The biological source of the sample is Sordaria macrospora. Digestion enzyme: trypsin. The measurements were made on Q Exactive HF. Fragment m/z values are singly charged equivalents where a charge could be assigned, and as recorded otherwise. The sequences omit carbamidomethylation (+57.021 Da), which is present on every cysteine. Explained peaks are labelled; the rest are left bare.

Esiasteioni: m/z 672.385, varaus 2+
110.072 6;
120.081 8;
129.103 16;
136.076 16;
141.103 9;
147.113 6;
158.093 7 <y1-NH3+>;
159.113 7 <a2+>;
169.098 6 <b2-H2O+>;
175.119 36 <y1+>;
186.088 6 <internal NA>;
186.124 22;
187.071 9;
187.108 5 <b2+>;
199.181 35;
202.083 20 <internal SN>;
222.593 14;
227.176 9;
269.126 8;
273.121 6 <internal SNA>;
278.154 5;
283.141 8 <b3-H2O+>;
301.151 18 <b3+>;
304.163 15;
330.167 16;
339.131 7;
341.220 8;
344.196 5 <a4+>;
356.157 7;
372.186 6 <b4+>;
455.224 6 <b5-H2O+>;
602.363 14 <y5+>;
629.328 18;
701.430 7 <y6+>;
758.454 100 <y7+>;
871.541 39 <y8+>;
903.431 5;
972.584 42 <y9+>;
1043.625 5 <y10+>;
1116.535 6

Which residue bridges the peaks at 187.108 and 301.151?
Difference 114.043, in line with asparagine (N) (residue mass 114.043).

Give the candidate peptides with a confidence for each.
{"VSNATLGVNTVLR": "high, 99%"}